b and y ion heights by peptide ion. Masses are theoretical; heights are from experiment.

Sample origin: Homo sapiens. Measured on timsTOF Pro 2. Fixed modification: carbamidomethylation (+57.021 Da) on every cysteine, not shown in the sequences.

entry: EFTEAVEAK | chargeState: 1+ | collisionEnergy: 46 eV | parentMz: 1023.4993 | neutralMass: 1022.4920
peak_mz=517.2980; RelativeIntensity=0.35; label=y5,
peak_mz=578.2457; RelativeIntensity=0.42; label=b5,
peak_mz=646.3406; RelativeIntensity=0.35; label=y6,
peak_mz=677.3141; RelativeIntensity=0.51; label=b6,
peak_mz=747.3883; RelativeIntensity=0.57; label=y7,
peak_mz=806.3567; RelativeIntensity=0.28; label=b7,
peak_mz=877.3938; RelativeIntensity=0.42; label=b8,
peak_mz=894.4567; RelativeIntensity=1.00; label=y8

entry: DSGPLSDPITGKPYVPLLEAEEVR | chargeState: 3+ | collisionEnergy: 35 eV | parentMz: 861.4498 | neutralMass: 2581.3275
peak_mz=274.1874; RelativeIntensity=0.62; label=y2,
peak_mz=357.1405; RelativeIntensity=0.57; label=b4,
peak_mz=470.2245; RelativeIntensity=0.75; label=b5,
peak_mz=528.2902; RelativeIntensity=0.40; label=y9^2,
peak_mz=557.2566; RelativeIntensity=0.28; label=b6,
peak_mz=577.8244; RelativeIntensity=0.49; label=y10^2,
peak_mz=603.3097; RelativeIntensity=0.56; label=y5,
peak_mz=672.2835; RelativeIntensity=0.28; label=b7,
peak_mz=707.8824; RelativeIntensity=0.91; label=y12^2,
peak_mz=732.3522; RelativeIntensity=0.28; label=y6,
peak_mz=764.3881; RelativeIntensity=0.73; label=b15^2,
peak_mz=769.3363; RelativeIntensity=0.42; label=b8,
peak_mz=771.9299; RelativeIntensity=0.65; label=y13^2,
peak_mz=800.4407; RelativeIntensity=0.45; label=y14^2,
peak_mz=845.4363; RelativeIntensity=0.28; label=y7,
peak_mz=869.4565; RelativeIntensity=0.49; label=b17^2,
peak_mz=882.4203; RelativeIntensity=0.79; label=b9,
peak_mz=956.0330; RelativeIntensity=0.50; label=y17^2,
peak_mz=958.5204; RelativeIntensity=0.38; label=y8,
peak_mz=1013.5464; RelativeIntensity=0.95; label=y18^2,
peak_mz=1055.5731; RelativeIntensity=1.00; label=y9,
peak_mz=1057.0624; RelativeIntensity=0.59; label=y19^2,
peak_mz=1090.5597; RelativeIntensity=0.46; label=b21^2,
peak_mz=1113.6045; RelativeIntensity=0.52; label=y20^2,
peak_mz=1162.1309; RelativeIntensity=0.39; label=y21^2,
peak_mz=1168.5845; RelativeIntensity=0.32; label=b12,
peak_mz=1414.7577; RelativeIntensity=0.24; label=y12,
peak_mz=1527.7689; RelativeIntensity=0.28; label=b15,
peak_mz=1624.8217; RelativeIntensity=0.32; label=b16

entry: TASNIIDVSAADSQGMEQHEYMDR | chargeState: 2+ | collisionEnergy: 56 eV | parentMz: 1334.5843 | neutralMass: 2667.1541
peak_mz=374.1670; RelativeIntensity=0.71; label=b4,
peak_mz=421.1864; RelativeIntensity=0.65; label=y3,
peak_mz=584.2497; RelativeIntensity=0.47; label=y4,
peak_mz=600.3351; RelativeIntensity=0.76; label=b6,
peak_mz=715.3621; RelativeIntensity=0.61; label=b7,
peak_mz=814.4305; RelativeIntensity=1.00; label=b8,
peak_mz=850.3512; RelativeIntensity=0.32; label=y6,
peak_mz=901.4625; RelativeIntensity=0.45; label=b9

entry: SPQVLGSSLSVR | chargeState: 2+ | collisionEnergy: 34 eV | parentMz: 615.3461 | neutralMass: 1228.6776
peak_mz=313.1506; RelativeIntensity=0.30; label=b3,
peak_mz=361.2194; RelativeIntensity=0.24; label=y3,
peak_mz=412.2191; RelativeIntensity=0.36; label=b4,
peak_mz=525.3031; RelativeIntensity=0.38; label=b5,
peak_mz=561.3355; RelativeIntensity=0.19; label=y5,
peak_mz=582.3246; RelativeIntensity=0.43; label=b6,
peak_mz=648.3675; RelativeIntensity=0.32; label=y6,
peak_mz=669.3566; RelativeIntensity=0.23; label=b7,
peak_mz=705.3890; RelativeIntensity=0.72; label=y7,
peak_mz=756.3887; RelativeIntensity=0.19; label=b8,
peak_mz=818.4730; RelativeIntensity=0.98; label=y8,
peak_mz=869.4727; RelativeIntensity=0.36; label=b9,
peak_mz=917.5414; RelativeIntensity=1.00; label=y9,
peak_mz=956.5048; RelativeIntensity=0.17; label=b10,
peak_mz=1045.6000; RelativeIntensity=0.25; label=y10

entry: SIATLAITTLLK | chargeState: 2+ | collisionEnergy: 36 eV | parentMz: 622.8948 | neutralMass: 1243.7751
peak_mz=201.1234; RelativeIntensity=0.08; label=b2,
peak_mz=260.1969; RelativeIntensity=0.18; label=y2,
peak_mz=272.1605; RelativeIntensity=0.16; label=b3,
peak_mz=373.2082; RelativeIntensity=0.17; label=b4,
peak_mz=373.2809; RelativeIntensity=0.16; label=y3,
peak_mz=474.3286; RelativeIntensity=0.42; label=y4,
peak_mz=486.2922; RelativeIntensity=0.20; label=b5,
peak_mz=557.3293; RelativeIntensity=0.20; label=b6,
peak_mz=575.3763; RelativeIntensity=0.61; label=y5,
peak_mz=670.4134; RelativeIntensity=0.04; label=b7,
peak_mz=688.4603; RelativeIntensity=0.82; label=y6,
peak_mz=759.4975; RelativeIntensity=1.00; label=y7,
peak_mz=771.4611; RelativeIntensity=0.06; label=b8,
peak_mz=872.5815; RelativeIntensity=0.60; label=y8,
peak_mz=973.6292; RelativeIntensity=0.32; label=y9,
peak_mz=1044.6664; RelativeIntensity=0.71; label=y10

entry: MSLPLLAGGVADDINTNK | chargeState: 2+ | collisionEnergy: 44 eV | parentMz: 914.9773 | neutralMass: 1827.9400
peak_mz=476.2463; RelativeIntensity=0.48; label=y4,
peak_mz=542.3007; RelativeIntensity=0.41; label=b5,
peak_mz=655.3848; RelativeIntensity=1.00; label=b6,
peak_mz=704.3574; RelativeIntensity=0.50; label=y6,
peak_mz=726.4219; RelativeIntensity=0.40; label=b7,
peak_mz=819.3843; RelativeIntensity=0.62; label=y7,
peak_mz=890.4214; RelativeIntensity=0.45; label=y8,
peak_mz=989.4898; RelativeIntensity=0.48; label=y9,
peak_mz=1103.5327; RelativeIntensity=0.31; label=y11,
peak_mz=1174.5698; RelativeIntensity=0.62; label=y12,
peak_mz=1287.6539; RelativeIntensity=0.38; label=y13

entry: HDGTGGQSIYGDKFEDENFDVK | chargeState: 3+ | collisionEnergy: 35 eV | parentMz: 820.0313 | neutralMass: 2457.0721
peak_mz=253.0931; RelativeIntensity=0.41; label=b2,
peak_mz=327.1355; RelativeIntensity=0.40; label=b7^2,
peak_mz=361.2082; RelativeIntensity=0.24; label=y3,
peak_mz=370.6516; RelativeIntensity=0.39; label=b8^2,
peak_mz=411.1623; RelativeIntensity=1.00; label=b4,
peak_mz=427.1936; RelativeIntensity=0.86; label=b9^2,
peak_mz=468.1837; RelativeIntensity=0.32; label=b5,
peak_mz=498.2195; RelativeIntensity=0.32; label=y8^2,
peak_mz=525.2052; RelativeIntensity=0.48; label=b6,
peak_mz=571.7537; RelativeIntensity=0.56; label=y9^2,
peak_mz=622.3195; RelativeIntensity=0.50; label=y5,
peak_mz=635.8011; RelativeIntensity=0.29; label=y10^2,
peak_mz=653.2638; RelativeIntensity=0.52; label=b7,
peak_mz=693.3146; RelativeIntensity=0.60; label=y11^2,
peak_mz=721.8253; RelativeIntensity=0.80; label=y12^2,
peak_mz=732.3311; RelativeIntensity=0.32; label=b14^2,
peak_mz=740.2958; RelativeIntensity=0.72; label=b8,
peak_mz=751.3621; RelativeIntensity=0.37; label=y6,
peak_mz=796.8524; RelativeIntensity=0.48; label=b15^2,
peak_mz=803.3570; RelativeIntensity=0.46; label=y13^2,
peak_mz=853.3799; RelativeIntensity=0.09; label=b9,
peak_mz=854.3659; RelativeIntensity=0.43; label=b16^2,
peak_mz=866.3890; RelativeIntensity=0.50; label=y7,
peak_mz=903.4150; RelativeIntensity=0.49; label=y15^2,
peak_mz=918.8872; RelativeIntensity=0.64; label=b17^2,
peak_mz=975.9086; RelativeIntensity=0.36; label=b18^2,
peak_mz=995.4316; RelativeIntensity=0.46; label=y8,
peak_mz=1016.4432; RelativeIntensity=0.33; label=b10,
peak_mz=1024.4658; RelativeIntensity=0.42; label=y18^2,
peak_mz=1103.5004; RelativeIntensity=0.42; label=y20^2,
peak_mz=1106.9563; RelativeIntensity=0.98; label=b20^2,
peak_mz=1142.5000; RelativeIntensity=0.44; label=y9,
peak_mz=1156.4906; RelativeIntensity=0.39; label=b21^2,
peak_mz=1161.0138; RelativeIntensity=0.45; label=y21^2,
peak_mz=1188.4916; RelativeIntensity=0.21; label=b12,
peak_mz=1316.5865; RelativeIntensity=0.14; label=b13,
peak_mz=1385.6219; RelativeIntensity=0.29; label=y11,
peak_mz=1442.6434; RelativeIntensity=0.23; label=y12

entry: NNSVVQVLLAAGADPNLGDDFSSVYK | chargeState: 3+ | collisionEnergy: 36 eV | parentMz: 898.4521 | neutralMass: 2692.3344
peak_mz=292.1579; RelativeIntensity=0.31; label=y5^2,
peak_mz=316.1252; RelativeIntensity=0.51; label=b3,
peak_mz=415.1936; RelativeIntensity=0.38; label=b4,
peak_mz=496.2766; RelativeIntensity=0.64; label=y4,
peak_mz=514.2620; RelativeIntensity=0.59; label=b5,
peak_mz=583.3086; RelativeIntensity=0.47; label=y5,
peak_mz=642.3206; RelativeIntensity=0.42; label=b6,
peak_mz=671.3197; RelativeIntensity=0.88; label=y12^2,
peak_mz=728.8332; RelativeIntensity=1.00; label=y13^2,
peak_mz=730.3770; RelativeIntensity=0.77; label=y6,
peak_mz=741.3890; RelativeIntensity=0.45; label=b7,
peak_mz=792.8625; RelativeIntensity=0.67; label=y15^2,
peak_mz=828.3810; RelativeIntensity=0.49; label=y16^2,
peak_mz=845.4039; RelativeIntensity=0.35; label=y7,
peak_mz=854.4730; RelativeIntensity=0.31; label=b8,
peak_mz=863.8996; RelativeIntensity=0.80; label=y17^2,
peak_mz=920.4416; RelativeIntensity=0.34; label=y18^2,
peak_mz=960.4309; RelativeIntensity=0.48; label=y8,
peak_mz=967.5571; RelativeIntensity=0.36; label=b9,
peak_mz=976.9836; RelativeIntensity=0.39; label=y19^2,
peak_mz=1017.4524; RelativeIntensity=0.45; label=y9,
peak_mz=1038.5942; RelativeIntensity=0.27; label=b10,
peak_mz=1109.6313; RelativeIntensity=0.47; label=b11,
peak_mz=1130.5364; RelativeIntensity=0.51; label=y10,
peak_mz=1233.1316; RelativeIntensity=0.46; label=y24^2,
peak_mz=1341.6321; RelativeIntensity=0.33; label=y12,
peak_mz=1352.7168; RelativeIntensity=0.05; label=b14

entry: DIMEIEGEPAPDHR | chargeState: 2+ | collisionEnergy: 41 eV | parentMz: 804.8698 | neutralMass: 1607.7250
peak_mz=229.1183; RelativeIntensity=0.34; label=b2,
peak_mz=312.1779; RelativeIntensity=0.69; label=y2,
peak_mz=360.1588; RelativeIntensity=0.50; label=b3,
peak_mz=489.2014; RelativeIntensity=0.96; label=b4,
peak_mz=524.2576; RelativeIntensity=0.39; label=y4,
peak_mz=595.2947; RelativeIntensity=0.66; label=y5,
peak_mz=602.2854; RelativeIntensity=0.54; label=b5,
peak_mz=692.3475; RelativeIntensity=1.00; label=y6,
peak_mz=731.3280; RelativeIntensity=0.35; label=b6,
peak_mz=788.3495; RelativeIntensity=0.47; label=b7,
peak_mz=821.3900; RelativeIntensity=0.45; label=y7,
peak_mz=878.4115; RelativeIntensity=1.00; label=y8,
peak_mz=917.3921; RelativeIntensity=0.36; label=b8,
peak_mz=1007.4541; RelativeIntensity=0.87; label=y9,
peak_mz=1120.5382; RelativeIntensity=0.71; label=y10,
peak_mz=1249.5808; RelativeIntensity=0.27; label=y11

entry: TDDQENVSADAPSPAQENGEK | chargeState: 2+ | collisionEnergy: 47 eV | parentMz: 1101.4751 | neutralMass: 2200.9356
peak_mz=802.3214; RelativeIntensity=0.41; label=b7,
peak_mz=889.3534; RelativeIntensity=0.45; label=b8,
peak_mz=1056.4956; RelativeIntensity=0.40; label=y10,
peak_mz=1075.4175; RelativeIntensity=0.49; label=b10,
peak_mz=1127.5327; RelativeIntensity=0.57; label=y11,
peak_mz=1400.6288; RelativeIntensity=1.00; label=y14